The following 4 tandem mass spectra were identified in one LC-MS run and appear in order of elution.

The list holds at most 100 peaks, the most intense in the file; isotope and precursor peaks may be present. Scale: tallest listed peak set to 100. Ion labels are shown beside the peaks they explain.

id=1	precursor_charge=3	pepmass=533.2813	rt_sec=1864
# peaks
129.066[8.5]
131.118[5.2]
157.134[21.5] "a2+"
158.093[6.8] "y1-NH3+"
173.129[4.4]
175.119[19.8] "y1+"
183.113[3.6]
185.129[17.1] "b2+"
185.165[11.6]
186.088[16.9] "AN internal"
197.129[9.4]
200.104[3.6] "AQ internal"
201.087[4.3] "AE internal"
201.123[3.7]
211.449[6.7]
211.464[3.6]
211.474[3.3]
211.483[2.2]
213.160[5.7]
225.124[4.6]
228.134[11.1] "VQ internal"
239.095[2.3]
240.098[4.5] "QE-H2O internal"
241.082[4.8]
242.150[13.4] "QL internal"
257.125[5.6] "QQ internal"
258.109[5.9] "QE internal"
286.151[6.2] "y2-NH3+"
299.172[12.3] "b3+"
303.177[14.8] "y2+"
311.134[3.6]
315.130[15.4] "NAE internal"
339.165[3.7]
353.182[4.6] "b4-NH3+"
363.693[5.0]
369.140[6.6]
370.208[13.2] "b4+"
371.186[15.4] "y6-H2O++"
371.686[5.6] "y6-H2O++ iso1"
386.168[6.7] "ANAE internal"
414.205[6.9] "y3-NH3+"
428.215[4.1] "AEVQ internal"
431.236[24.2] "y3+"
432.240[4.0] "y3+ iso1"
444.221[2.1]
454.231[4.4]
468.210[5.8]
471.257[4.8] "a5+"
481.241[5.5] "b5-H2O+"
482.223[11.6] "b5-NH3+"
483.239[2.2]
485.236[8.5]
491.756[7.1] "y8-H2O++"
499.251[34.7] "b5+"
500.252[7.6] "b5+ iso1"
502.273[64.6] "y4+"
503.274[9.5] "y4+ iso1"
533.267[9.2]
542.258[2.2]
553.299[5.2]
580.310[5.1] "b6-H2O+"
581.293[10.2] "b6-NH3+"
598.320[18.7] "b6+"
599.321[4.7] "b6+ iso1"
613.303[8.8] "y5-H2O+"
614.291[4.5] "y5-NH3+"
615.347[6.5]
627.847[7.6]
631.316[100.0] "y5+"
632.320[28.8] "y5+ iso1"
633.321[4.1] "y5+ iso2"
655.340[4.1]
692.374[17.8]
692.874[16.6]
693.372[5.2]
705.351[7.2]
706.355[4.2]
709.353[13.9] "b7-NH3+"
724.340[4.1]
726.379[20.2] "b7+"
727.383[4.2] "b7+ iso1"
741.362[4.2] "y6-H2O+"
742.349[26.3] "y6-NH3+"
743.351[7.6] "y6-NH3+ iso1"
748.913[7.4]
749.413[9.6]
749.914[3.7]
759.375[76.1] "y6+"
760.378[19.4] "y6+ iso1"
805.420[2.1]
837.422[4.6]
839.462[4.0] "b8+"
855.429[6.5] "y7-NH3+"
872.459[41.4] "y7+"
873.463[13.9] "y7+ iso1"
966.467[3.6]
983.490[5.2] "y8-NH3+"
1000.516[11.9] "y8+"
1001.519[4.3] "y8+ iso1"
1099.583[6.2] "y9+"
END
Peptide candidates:
#1 LANAEVQLQEAQQR: 99%
Monoisotopic mass: 1596.8220 Da; Protein match: Slr1276 protein (slr1276, P74188); Location: 91-104; Measured neutral mass: 1596.822 Da

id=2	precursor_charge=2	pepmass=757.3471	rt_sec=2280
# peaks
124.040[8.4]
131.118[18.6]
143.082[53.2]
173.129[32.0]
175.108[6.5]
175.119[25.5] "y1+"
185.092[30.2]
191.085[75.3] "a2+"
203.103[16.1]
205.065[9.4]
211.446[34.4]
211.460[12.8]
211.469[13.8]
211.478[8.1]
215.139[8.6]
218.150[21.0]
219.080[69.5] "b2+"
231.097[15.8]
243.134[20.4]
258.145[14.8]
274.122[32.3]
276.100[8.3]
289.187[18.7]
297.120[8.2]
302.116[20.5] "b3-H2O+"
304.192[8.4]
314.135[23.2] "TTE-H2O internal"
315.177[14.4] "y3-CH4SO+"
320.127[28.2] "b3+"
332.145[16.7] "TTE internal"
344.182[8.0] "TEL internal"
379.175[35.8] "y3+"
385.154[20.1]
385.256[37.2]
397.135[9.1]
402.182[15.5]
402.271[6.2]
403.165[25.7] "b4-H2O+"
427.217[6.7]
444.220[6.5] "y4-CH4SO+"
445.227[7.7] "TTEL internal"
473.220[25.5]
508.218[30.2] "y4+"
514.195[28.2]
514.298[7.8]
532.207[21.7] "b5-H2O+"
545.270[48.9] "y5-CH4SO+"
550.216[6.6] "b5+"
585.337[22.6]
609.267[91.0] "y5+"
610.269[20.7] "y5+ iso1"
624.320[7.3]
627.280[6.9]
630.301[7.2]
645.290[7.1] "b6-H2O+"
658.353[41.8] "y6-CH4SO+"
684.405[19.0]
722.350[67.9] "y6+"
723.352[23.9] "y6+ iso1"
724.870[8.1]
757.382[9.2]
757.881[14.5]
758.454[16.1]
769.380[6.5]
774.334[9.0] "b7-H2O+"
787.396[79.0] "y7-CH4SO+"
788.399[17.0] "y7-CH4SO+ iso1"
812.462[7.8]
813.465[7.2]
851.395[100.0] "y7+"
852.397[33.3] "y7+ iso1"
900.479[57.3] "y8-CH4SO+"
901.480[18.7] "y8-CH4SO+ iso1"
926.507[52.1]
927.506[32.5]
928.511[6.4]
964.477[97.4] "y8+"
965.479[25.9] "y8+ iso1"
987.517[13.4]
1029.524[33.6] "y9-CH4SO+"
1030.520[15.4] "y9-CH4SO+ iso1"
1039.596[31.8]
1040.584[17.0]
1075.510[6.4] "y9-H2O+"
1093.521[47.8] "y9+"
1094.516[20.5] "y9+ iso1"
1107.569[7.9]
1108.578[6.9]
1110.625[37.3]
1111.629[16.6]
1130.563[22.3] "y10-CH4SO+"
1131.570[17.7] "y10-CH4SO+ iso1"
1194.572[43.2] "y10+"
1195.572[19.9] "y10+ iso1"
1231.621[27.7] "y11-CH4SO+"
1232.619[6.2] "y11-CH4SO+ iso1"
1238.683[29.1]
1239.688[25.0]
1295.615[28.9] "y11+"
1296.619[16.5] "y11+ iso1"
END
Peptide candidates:
#1 SMTTELEITEGM[Oxidation]R: 99%
Monoisotopic mass: 1512.6800 Da; Protein match: Chaperonin GroEL 1 (groEL1, Q05972); Location: 181-193; Measured neutral mass: 1512.680 Da

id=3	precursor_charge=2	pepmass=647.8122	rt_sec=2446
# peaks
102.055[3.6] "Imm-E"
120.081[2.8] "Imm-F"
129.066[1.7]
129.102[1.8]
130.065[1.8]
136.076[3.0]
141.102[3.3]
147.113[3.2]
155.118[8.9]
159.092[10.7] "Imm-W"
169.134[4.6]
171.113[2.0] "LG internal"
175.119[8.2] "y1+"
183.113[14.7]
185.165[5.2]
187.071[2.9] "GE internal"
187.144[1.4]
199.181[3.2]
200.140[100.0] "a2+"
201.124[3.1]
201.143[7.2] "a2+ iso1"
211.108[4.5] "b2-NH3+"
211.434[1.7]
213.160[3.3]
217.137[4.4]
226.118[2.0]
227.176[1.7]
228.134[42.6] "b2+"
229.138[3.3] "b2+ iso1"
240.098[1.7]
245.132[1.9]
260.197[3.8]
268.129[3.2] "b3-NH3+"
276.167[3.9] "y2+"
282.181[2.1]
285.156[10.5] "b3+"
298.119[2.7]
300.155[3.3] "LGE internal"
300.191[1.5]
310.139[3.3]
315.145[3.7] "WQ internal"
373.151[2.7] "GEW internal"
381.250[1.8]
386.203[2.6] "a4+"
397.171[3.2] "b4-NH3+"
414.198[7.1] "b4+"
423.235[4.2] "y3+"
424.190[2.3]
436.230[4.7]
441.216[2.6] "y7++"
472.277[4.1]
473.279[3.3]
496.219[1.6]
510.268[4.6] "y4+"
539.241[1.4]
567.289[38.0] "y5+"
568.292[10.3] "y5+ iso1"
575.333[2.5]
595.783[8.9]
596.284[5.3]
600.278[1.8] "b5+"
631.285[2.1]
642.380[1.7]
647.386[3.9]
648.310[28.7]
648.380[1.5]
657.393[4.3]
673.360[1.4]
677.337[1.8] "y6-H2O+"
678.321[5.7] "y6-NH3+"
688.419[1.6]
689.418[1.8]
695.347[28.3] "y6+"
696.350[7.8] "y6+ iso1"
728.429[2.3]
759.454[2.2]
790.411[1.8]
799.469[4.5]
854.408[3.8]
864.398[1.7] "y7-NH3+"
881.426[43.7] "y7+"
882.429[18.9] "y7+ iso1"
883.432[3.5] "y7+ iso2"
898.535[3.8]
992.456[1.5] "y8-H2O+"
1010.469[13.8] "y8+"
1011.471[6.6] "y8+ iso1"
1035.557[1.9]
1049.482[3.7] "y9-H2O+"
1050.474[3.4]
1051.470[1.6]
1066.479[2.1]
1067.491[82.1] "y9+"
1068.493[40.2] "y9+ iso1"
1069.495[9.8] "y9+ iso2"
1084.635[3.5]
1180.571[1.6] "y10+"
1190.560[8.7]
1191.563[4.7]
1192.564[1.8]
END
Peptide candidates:
#1 NLGEWQGSFTR: 99%
Monoisotopic mass: 1293.6102 Da; Protein match: Sll0497 protein (sll0497, Q55492); Location: 12-22; Measured neutral mass: 1293.610 Da

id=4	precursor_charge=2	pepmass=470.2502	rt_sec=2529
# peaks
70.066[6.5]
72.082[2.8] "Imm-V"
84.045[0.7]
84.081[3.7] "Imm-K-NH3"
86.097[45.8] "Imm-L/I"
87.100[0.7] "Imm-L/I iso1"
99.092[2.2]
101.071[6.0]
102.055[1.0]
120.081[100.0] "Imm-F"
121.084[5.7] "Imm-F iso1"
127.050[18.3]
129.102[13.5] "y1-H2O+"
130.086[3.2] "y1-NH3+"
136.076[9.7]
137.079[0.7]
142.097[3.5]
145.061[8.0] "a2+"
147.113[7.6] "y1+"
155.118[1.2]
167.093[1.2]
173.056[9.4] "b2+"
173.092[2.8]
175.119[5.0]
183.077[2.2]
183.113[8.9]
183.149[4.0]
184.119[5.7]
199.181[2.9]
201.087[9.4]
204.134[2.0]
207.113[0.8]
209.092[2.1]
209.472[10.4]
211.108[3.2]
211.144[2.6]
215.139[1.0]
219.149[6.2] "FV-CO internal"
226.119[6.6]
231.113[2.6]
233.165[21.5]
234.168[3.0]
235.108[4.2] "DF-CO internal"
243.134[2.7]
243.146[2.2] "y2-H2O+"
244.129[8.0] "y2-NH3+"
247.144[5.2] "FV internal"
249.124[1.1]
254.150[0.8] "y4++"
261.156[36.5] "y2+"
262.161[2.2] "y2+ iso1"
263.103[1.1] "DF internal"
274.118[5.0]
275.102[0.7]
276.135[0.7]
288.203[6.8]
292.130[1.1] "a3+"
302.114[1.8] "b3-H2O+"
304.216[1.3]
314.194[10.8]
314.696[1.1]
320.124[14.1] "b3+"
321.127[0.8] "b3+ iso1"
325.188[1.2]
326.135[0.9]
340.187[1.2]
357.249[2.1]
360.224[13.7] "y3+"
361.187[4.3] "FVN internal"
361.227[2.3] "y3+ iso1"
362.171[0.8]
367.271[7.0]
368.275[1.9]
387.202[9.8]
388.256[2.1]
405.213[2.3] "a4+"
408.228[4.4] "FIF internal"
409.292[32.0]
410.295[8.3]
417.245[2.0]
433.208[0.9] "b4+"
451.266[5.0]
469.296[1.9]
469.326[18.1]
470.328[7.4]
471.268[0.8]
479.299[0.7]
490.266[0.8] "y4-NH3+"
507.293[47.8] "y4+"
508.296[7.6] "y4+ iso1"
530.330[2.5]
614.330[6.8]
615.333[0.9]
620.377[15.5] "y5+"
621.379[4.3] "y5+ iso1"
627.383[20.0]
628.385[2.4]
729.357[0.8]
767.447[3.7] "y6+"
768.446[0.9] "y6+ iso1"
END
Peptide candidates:
#1 GDFIFVNK: 99%
Monoisotopic mass: 938.4862 Da; Protein match: Glycine--tRNA ligase beta subunit (glyS, Q55690); Location: 112-119; Measured neutral mass: 938.486 Da

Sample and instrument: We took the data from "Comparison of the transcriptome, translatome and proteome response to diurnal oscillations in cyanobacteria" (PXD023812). organism=Synechocystis sp. PCC 6803 substr. GT-I. Sample details: strain: PCC 6803 substrain GT-I; material: cells; medium: BG-11; setting: turbidostat photobioreactor, artificial day-night light regime, 7% CO2. Peptides were produced with trypsin as the protease. Precursors were fragmented using HCD; instrument: Q Exactive HF.